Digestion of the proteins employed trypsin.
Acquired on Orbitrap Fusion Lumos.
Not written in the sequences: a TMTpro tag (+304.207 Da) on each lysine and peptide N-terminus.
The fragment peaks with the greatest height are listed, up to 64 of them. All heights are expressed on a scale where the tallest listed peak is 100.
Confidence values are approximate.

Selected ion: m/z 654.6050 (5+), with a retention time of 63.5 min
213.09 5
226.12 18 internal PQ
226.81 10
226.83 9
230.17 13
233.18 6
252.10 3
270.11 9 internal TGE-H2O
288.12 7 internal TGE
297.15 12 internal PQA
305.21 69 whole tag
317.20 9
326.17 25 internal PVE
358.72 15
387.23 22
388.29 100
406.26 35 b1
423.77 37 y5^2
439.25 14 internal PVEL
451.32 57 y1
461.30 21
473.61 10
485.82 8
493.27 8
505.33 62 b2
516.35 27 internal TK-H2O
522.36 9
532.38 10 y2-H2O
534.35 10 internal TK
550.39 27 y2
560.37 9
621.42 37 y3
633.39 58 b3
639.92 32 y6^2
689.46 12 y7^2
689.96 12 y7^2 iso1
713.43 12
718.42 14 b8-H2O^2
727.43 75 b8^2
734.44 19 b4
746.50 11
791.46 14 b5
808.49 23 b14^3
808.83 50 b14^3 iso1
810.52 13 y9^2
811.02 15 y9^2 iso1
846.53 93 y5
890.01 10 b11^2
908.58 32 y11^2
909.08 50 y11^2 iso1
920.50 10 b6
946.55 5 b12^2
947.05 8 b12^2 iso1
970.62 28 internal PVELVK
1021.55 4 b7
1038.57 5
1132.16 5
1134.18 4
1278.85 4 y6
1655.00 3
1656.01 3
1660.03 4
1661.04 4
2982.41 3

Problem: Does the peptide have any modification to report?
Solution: Negative.

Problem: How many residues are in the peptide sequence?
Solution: It has 19 residues.

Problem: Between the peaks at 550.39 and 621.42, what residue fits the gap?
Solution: The residue matching the gap of 71.03 is alanine (A), residue mass 71.04.

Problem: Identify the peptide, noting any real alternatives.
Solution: TVQTGETKPVELVKPQAVK, 99%

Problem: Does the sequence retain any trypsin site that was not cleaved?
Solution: None were missed.